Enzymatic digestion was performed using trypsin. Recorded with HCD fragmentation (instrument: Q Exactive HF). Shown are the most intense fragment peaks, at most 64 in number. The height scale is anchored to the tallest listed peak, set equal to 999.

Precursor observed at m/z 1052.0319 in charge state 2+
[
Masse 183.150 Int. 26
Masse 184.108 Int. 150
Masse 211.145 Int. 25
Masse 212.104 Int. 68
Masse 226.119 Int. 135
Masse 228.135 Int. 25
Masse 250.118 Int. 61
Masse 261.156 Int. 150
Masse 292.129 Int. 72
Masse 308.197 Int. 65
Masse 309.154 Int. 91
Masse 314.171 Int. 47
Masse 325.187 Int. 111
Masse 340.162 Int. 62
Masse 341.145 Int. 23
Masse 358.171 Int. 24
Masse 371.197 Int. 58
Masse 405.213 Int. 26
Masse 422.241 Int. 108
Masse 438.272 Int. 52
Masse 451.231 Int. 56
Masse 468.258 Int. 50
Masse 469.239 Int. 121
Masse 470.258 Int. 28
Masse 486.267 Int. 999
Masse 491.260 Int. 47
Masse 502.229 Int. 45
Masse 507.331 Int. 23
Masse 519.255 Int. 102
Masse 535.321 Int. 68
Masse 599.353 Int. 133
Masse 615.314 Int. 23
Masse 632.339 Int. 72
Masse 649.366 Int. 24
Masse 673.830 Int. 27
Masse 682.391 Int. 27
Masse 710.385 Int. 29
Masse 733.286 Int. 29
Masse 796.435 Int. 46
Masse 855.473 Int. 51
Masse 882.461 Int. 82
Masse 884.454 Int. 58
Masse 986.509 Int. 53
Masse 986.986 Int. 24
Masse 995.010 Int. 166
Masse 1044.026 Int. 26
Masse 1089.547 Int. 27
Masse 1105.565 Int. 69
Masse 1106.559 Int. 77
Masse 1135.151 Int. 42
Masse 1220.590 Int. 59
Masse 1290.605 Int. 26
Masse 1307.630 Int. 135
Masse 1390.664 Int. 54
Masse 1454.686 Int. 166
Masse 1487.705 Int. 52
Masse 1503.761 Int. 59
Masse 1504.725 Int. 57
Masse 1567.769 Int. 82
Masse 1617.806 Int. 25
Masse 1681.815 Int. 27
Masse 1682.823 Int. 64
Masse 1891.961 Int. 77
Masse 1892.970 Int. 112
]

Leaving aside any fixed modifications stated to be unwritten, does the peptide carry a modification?
Negative.

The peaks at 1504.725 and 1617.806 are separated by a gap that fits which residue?
That is a gap of 113.081, so it matches leucine or isoleucine (L/I) (residue mass 113.084).

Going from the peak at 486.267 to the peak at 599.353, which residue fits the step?
Gap: 113.086 | Match: leucine or isoleucine (L/I) | Residue mass: 113.084

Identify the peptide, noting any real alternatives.
NPPLNLFSDSYQQLPQNK
Probability: 99%

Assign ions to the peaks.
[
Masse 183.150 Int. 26 int(PL-CO)
Masse 184.108 Int. 150 a2
Masse 211.145 Int. 25 int(PL)
Masse 212.104 Int. 68 b2
Masse 226.119 Int. 135 int(PQ)
Masse 228.135 Int. 25 int(LN)
Masse 250.118 Int. 61 ?
Masse 261.156 Int. 150 y2
Masse 292.129 Int. 72 b3-NH3
Masse 308.197 Int. 65 int(PPL)
Masse 309.154 Int. 91 b3
Masse 314.171 Int. 47 ?
Masse 325.187 Int. 111 int(PLN)
Masse 340.162 Int. 62 int(PQN)
Masse 341.145 Int. 23 ?
Masse 358.171 Int. 24 ?
Masse 371.197 Int. 58 ?
Masse 405.213 Int. 26 b4-NH3
Masse 422.241 Int. 108 b4
Masse 438.272 Int. 52 int(PLNL)
Masse 451.231 Int. 56 ?
Masse 468.258 Int. 50 y4-H2O
Masse 469.239 Int. 121 y4-NH3
Masse 470.258 Int. 28 ?
Masse 486.267 Int. 999 y4
Masse 491.260 Int. 47 ?
Masse 502.229 Int. 45 ?
Masse 507.331 Int. 23 ?
Masse 519.255 Int. 102 b5-NH3
Masse 535.321 Int. 68 int(PPLNL)
Masse 599.353 Int. 133 y5
Masse 615.314 Int. 23 ?
Masse 632.339 Int. 72 b6-NH3
Masse 649.366 Int. 24 b6
Masse 673.830 Int. 27 ?
Masse 682.391 Int. 27 int(PPLNLF)
Masse 710.385 Int. 29 y6-NH3
Masse 733.286 Int. 29 ?
Masse 796.435 Int. 46 b7
Masse 855.473 Int. 51 y7
Masse 882.461 Int. 82 ?
Masse 884.454 Int. 58 ?
Masse 986.509 Int. 53 y17-NH3²⁺
Masse 986.986 Int. 24 ?
Masse 995.010 Int. 166 y17²⁺
Masse 1044.026 Int. 26 ?
Masse 1089.547 Int. 27 ?
Masse 1105.565 Int. 69 y9
Masse 1106.559 Int. 77 y9+i
Masse 1135.151 Int. 42 ?
Masse 1220.590 Int. 59 y10
Masse 1290.605 Int. 26 y11-NH3
Masse 1307.630 Int. 135 y11
Masse 1390.664 Int. 54 ?
Masse 1454.686 Int. 166 y12
Masse 1487.705 Int. 52 ?
Masse 1503.761 Int. 59 ?
Masse 1504.725 Int. 57 b13
Masse 1567.769 Int. 82 y13
Masse 1617.806 Int. 25 b14
Masse 1681.815 Int. 27 y14
Masse 1682.823 Int. 64 ?
Masse 1891.961 Int. 77 y16
Masse 1892.970 Int. 112 y16+i
]

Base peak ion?
The peak at m/z 486.267 is assigned to y4, which represents the last 4 residues (PQNK), charge 1+.